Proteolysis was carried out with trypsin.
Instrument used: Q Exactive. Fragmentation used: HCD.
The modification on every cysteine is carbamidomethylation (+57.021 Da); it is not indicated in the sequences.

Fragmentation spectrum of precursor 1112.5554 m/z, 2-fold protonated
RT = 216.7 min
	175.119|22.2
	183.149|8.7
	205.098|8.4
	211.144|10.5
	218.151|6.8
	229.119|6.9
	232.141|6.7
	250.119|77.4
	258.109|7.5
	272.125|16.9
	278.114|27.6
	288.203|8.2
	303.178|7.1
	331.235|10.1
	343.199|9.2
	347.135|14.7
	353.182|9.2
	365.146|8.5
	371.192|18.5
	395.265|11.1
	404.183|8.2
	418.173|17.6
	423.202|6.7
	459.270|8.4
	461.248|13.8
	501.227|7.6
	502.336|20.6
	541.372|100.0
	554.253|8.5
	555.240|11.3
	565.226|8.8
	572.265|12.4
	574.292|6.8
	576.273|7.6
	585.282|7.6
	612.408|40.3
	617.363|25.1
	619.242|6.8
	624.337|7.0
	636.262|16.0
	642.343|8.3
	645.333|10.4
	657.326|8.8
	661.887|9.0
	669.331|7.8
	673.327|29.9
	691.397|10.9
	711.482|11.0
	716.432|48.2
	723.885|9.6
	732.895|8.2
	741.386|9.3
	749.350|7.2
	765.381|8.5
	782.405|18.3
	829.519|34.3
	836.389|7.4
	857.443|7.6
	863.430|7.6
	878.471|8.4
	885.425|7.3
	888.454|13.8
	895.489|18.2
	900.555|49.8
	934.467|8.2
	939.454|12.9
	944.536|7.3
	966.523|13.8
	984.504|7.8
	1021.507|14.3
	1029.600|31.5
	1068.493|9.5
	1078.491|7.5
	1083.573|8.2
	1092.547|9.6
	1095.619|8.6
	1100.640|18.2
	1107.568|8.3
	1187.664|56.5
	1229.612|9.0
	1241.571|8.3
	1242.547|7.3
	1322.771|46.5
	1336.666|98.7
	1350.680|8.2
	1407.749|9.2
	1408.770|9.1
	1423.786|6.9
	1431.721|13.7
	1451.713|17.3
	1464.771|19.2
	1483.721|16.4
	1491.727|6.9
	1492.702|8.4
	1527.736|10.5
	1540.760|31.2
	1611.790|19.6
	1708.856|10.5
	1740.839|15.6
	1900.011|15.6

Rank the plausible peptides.
GVDVIEAGFPFASAGDFAAVQR
Probability correct: 0.99

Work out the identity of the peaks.
y1 175.119; int(EAG) 258.109; b3 272.125; y2 303.178; a4 343.199; b4-H2O 353.182; b4 371.192; y6 691.397; b8 741.386; y8 863.430; b9 888.454; y9 934.467; y10 1021.507; y11 1092.547; y13 1336.666; y14 1483.721; y15 1540.760; y16 1611.790; y17 1740.839

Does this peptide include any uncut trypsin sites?
None.

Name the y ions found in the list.
y1, y2, y6, y8, y9, y10, y11, y13, y14, y15, y16 and y17.